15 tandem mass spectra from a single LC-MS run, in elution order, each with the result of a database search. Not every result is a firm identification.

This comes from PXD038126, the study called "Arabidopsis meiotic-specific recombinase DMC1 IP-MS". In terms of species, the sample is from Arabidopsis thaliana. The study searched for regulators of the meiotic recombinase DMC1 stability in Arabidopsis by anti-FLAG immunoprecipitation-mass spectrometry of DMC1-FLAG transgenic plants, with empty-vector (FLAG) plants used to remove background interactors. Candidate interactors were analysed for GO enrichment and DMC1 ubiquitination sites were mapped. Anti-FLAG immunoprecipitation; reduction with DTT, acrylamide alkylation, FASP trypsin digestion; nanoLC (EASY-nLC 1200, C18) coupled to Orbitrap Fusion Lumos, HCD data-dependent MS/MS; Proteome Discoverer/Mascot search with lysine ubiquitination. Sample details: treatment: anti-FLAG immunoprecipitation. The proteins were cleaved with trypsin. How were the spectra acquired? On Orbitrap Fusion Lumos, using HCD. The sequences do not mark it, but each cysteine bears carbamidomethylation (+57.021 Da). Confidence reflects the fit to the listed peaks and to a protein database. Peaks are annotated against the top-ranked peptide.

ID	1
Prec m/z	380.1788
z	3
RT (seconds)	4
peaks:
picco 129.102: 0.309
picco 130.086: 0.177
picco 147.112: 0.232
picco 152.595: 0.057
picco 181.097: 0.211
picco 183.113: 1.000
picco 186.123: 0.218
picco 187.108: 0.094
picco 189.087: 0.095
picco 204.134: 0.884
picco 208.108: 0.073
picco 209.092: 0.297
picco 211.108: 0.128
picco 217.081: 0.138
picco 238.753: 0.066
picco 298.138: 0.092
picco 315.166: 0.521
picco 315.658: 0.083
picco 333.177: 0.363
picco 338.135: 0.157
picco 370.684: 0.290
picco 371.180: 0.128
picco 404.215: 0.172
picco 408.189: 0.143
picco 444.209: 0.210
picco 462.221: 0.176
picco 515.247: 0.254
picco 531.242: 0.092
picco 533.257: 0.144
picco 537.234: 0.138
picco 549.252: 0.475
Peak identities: no ion series assigned
Possible peptides: unknown

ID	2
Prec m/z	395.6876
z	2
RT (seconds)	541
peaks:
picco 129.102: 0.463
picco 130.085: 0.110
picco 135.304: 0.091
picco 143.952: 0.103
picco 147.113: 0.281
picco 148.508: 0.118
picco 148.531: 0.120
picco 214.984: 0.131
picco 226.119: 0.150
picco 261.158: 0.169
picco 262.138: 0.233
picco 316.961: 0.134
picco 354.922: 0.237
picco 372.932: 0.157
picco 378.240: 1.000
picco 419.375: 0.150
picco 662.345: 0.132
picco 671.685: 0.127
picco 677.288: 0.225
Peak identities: [(147.113, "y1"), (261.158, "y2"), (129.102, "y1-H2O"), (130.085, "y1-NH3"), (226.119, "b2-NH3")]
Possible peptides:
  KNGDDNK | 0.50

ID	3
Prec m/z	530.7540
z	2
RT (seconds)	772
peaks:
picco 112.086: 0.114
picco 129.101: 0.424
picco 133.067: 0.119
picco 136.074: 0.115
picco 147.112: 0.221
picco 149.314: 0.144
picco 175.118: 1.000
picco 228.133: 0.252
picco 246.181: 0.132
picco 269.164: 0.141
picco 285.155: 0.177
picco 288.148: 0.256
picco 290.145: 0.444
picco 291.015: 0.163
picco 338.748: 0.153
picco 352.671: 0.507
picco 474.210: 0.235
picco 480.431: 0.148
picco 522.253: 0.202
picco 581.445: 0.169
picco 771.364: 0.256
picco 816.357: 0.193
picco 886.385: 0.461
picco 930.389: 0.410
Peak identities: no ion series assigned
Possible peptides: unidentified

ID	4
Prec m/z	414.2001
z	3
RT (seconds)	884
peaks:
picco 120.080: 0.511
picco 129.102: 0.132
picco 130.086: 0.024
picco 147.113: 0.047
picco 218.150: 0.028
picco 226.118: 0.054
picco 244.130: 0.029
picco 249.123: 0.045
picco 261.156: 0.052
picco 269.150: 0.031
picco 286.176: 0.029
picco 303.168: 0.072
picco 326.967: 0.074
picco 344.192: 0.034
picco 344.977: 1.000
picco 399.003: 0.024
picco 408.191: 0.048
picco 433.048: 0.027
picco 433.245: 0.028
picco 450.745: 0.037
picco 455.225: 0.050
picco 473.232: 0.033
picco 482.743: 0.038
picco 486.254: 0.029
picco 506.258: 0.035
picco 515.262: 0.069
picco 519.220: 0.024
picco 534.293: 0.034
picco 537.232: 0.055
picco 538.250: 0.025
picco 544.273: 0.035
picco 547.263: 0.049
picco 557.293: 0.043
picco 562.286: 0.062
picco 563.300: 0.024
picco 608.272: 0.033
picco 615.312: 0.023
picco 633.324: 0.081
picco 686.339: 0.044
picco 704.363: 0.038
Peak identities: no ion series assigned
Possible peptides: no reliable match

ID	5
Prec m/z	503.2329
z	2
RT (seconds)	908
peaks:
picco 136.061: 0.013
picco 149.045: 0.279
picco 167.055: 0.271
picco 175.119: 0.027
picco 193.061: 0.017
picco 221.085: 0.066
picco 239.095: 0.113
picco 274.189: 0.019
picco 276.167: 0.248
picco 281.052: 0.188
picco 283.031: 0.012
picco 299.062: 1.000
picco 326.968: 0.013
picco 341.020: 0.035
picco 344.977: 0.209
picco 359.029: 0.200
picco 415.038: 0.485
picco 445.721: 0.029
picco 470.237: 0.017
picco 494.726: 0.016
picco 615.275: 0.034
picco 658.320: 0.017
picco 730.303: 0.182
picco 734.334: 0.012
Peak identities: [(175.119, "y1"), (276.167, "y2"), (734.334, "y6"), (445.721, "y7²⁺"), (615.275, "b5"), (730.303, "b6"), (494.726, "p-NH3²⁺")]
Possible peptides:
  DRDDLDTR | 0.85
Mods: none | Elemental formula: C38H64N14O18 | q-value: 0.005 | Species: Arabidopsis thaliana

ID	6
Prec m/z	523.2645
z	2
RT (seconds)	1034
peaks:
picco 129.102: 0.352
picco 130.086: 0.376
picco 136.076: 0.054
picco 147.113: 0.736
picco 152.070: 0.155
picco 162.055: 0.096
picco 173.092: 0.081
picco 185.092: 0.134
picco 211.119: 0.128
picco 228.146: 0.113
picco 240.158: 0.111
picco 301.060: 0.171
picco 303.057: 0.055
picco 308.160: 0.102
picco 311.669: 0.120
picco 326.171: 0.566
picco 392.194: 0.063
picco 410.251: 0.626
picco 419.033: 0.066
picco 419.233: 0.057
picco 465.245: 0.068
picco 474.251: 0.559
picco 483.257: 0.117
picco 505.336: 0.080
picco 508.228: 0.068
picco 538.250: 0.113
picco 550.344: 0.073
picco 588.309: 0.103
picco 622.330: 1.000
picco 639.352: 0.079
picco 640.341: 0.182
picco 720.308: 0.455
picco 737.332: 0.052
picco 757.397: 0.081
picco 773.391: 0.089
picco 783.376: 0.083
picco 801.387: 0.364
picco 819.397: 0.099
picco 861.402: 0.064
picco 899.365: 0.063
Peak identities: no ion series assigned
Possible peptides: no confident match

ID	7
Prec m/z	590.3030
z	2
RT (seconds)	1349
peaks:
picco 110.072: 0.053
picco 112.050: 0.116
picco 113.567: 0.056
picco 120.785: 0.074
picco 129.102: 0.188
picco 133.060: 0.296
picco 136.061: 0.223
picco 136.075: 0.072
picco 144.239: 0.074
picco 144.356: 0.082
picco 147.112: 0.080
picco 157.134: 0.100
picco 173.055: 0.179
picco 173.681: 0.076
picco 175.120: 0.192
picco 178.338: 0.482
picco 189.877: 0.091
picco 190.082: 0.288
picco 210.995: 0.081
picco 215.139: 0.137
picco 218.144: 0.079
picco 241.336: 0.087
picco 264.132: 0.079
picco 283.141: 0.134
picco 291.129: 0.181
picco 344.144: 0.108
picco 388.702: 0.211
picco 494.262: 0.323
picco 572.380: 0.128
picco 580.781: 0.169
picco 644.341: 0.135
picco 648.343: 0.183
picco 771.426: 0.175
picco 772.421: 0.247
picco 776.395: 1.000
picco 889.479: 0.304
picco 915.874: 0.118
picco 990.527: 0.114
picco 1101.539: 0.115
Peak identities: no ion series assigned
Possible peptides: no peptide assigned

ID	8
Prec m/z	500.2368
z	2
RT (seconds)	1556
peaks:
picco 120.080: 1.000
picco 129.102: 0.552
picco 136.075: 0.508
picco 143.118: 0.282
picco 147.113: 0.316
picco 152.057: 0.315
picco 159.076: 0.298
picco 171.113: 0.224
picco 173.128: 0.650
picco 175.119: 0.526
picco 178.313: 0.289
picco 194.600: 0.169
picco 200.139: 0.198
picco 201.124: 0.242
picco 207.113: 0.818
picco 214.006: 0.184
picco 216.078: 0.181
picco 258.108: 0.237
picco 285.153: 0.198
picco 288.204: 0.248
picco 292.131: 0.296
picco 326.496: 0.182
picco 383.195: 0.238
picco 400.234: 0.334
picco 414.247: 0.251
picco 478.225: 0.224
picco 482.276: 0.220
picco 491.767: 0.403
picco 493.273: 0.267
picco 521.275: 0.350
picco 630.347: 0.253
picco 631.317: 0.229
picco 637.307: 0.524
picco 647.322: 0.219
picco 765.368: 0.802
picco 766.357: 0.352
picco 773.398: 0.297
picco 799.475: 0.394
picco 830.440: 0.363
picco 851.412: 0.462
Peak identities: no ion series assigned
Possible peptides: not identified

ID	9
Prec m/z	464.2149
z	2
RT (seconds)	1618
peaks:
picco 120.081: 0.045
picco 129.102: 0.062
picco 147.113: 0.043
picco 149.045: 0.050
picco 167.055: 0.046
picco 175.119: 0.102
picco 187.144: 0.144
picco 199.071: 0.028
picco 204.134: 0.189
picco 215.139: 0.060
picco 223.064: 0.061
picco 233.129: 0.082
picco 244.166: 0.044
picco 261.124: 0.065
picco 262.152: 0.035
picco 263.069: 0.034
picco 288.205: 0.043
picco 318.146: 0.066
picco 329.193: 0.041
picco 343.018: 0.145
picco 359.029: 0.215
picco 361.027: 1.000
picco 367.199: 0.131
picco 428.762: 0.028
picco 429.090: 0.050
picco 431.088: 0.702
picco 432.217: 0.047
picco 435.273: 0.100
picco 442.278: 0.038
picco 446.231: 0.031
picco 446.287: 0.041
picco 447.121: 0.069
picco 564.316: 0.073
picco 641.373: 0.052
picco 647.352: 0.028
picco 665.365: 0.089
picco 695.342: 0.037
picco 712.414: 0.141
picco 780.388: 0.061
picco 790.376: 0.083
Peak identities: [(175.119, "y1"), (288.205, "y2"), (435.273, "y3"), (564.316, "y4"), (665.365, "y5"), (780.388, "y6"), (263.069, "b2"), (647.352, "y5-H2O"), (199.071, "b2-CH4SO"), (432.217, "p-CH4SO²⁺"), (120.081, "imm F")]
Possible peptides:
  M(ox)DTEFLR | 0.90
Mods: oxidation on M1 | Elemental formula: C39H62N10O14S | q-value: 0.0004

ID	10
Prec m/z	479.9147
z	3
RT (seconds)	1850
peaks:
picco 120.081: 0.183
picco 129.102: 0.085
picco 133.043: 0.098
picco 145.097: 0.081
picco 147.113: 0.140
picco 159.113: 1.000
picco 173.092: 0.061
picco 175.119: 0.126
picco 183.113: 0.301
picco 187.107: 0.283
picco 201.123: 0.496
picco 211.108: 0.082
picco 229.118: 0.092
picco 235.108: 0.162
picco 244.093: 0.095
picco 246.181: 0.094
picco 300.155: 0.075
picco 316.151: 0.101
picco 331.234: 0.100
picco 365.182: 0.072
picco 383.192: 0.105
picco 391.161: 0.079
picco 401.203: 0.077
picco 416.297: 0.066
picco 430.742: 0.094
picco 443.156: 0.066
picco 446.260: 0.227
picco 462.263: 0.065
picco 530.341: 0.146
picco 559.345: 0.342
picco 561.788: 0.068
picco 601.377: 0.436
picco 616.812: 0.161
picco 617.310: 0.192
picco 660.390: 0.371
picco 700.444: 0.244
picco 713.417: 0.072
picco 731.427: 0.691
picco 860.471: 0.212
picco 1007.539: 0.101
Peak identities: no ion series assigned
Possible peptides: unknown

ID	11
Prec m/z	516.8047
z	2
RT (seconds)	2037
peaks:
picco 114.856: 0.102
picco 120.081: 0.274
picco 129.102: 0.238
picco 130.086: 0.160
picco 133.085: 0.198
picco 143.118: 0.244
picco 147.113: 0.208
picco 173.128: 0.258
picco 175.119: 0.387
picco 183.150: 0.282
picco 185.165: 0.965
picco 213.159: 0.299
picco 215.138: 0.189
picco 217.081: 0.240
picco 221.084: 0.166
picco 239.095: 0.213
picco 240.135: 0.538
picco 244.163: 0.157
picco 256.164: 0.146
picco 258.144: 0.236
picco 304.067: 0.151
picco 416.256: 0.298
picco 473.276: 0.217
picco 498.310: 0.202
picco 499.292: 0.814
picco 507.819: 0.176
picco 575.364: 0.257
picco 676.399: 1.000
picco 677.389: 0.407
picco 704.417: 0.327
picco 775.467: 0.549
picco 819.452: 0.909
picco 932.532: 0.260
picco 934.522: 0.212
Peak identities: no ion series assigned
Possible peptides: unknown

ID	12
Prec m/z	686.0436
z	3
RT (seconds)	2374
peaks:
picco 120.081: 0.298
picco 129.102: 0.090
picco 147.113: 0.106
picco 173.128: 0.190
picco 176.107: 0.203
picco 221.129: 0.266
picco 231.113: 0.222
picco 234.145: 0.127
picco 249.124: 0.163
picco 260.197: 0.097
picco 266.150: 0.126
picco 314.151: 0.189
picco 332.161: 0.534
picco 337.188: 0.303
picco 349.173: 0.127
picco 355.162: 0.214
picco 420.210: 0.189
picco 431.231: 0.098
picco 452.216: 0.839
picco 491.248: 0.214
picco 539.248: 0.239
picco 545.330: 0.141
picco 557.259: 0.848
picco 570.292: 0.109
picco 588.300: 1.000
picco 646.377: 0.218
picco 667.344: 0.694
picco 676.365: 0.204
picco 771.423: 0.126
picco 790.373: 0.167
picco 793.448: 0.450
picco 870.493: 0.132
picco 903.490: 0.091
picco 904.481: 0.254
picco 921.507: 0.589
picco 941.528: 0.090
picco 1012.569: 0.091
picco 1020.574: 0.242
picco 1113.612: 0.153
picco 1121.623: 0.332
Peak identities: no ion series assigned
Possible peptides: not identified
A peptide near this m/z would explain some peaks: FTTVQFTGEVLK/2 at m/z 685.37, with y1 147.113, b2 249.124, y2 260.197, y5 545.330, y6 646.377, y7 793.448, y8 921.507, y9 1020.574, y10 1121.623

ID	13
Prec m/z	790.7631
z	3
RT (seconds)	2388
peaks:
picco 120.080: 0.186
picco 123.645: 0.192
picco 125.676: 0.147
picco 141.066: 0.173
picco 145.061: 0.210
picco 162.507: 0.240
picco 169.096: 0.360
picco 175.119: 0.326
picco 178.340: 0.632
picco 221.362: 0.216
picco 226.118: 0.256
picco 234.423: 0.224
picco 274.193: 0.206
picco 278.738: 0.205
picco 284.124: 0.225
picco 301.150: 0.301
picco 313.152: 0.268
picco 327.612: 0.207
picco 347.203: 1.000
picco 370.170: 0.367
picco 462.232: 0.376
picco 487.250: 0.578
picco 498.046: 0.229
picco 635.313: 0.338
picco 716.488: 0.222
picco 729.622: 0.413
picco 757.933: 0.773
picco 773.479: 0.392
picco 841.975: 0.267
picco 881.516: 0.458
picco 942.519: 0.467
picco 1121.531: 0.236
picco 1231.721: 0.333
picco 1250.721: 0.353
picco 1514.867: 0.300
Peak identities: [(487.250, "y6"), (881.516, "b8"), (1514.867, "b15"), (757.933, "b15²⁺"), (841.975, "b17²⁺"), (942.519, "b19²⁺"), (301.150, "y4-H2O"), (141.066, "b2-H2O"), (1231.721, "b12-H2O"), (226.118, "PAG internal"), (313.152, "PAGS internal"), (370.170, "PASN internal")]
Possible peptides:
  TGRDLPKIPGLTPPAPASNPAGSGV | 0.60

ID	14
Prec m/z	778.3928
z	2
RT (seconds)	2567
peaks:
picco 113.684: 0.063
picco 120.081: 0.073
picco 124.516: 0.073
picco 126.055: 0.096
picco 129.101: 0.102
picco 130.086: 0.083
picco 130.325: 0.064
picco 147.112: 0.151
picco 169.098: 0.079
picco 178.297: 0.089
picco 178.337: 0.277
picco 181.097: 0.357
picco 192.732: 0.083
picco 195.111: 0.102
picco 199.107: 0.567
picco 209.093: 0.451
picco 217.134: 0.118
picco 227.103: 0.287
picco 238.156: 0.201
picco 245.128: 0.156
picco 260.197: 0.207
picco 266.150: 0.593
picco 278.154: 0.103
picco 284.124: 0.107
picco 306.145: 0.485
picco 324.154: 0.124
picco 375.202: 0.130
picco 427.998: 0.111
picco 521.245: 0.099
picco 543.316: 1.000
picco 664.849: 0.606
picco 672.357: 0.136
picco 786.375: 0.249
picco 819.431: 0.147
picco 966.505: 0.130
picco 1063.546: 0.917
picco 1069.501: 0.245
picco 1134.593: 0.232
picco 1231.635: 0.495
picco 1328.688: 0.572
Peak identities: no ion series assigned
Possible peptides: unassigned
A peptide near this m/z would explain some peaks: EPPPAPFFEPGELK/2 at m/z 777.89, with y1 147.112, b2 227.103, y2 260.197, b3 324.154, y5 543.316, y6 672.357, y7 819.431, y9 1063.546, y11 1231.635, y12 1328.688

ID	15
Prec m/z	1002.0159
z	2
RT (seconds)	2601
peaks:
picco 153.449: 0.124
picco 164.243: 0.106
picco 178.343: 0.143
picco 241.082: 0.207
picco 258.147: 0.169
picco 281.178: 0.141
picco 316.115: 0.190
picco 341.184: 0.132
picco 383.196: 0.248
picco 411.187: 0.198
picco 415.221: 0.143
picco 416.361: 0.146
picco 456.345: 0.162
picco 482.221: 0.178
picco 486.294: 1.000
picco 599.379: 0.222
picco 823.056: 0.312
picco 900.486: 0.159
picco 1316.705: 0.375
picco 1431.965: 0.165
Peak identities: no ion series assigned
Possible peptides: no peptide assigned